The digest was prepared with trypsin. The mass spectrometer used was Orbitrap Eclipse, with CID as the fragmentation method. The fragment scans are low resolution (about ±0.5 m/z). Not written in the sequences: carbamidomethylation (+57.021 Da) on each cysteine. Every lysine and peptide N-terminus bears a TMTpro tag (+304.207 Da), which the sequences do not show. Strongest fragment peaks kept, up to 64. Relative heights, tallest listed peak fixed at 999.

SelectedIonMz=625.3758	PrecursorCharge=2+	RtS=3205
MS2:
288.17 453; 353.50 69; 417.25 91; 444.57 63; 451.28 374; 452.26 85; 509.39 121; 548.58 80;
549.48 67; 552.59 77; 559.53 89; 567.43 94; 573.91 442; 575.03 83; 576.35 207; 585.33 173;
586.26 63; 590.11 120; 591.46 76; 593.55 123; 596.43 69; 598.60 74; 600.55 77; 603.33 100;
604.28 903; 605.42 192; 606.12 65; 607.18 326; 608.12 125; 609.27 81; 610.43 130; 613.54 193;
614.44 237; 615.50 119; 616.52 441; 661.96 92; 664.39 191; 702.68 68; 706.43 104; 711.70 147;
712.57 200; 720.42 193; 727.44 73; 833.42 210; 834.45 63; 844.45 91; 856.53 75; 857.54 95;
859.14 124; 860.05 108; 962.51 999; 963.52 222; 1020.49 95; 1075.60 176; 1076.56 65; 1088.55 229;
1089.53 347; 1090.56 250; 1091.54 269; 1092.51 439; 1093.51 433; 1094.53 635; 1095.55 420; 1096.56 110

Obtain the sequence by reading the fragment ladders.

The neutral mass is 1248.737 Da for the 2+ precursor at m/z 625.3758.

From the C-terminus, the y series, with water plus one proton (19.018) as its origin:
y2 288.17: +269.15 = a mass that would fit L/I + R
y3 417.25: +129.08 = E
y 844.45: +427.20 = unidentified residues
Going from the last y ion to the whole peptide (MH+): 405.29 = T with the terminal +304.21

b fragments, read from the N-terminus, starting with one proton (1.007):
b 607.18: +606.17 = unidentified residues
b 720.42: +113.24 = L/I
b 833.42: +113.00 = L/I
b 962.51: +129.09 = E
b 1075.60: +113.09 = L/I
Step from the final b ion to the whole peptide (MH+ - H2O): 156.13 = R

Joining the ladders at b 607.18 and y 844.45: 200.88 = a mass that would fit N + S

Result: T[200.88]LLELR, incomplete where a mass is shown. Each L may be isoleucine.

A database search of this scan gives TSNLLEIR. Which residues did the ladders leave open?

SN accounts for the 200.88 gap (calc. 201.075).
Whole peptide: calculated 1248.736 Da, measured 1248.737.

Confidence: 95%
Assignments: 288.17 is y2 | 417.25 is y3 | 607.18 is b3 | 608.12 is b3 13C | 616.52 is precursor-18(2+) | 720.42 is b4 | 833.42 is b5 | 834.45 is b5 13C | 844.45 is y7 | 962.51 is b6 | 963.52 is b6 13C | 1075.60 is b7 | 1076.56 is b7 13C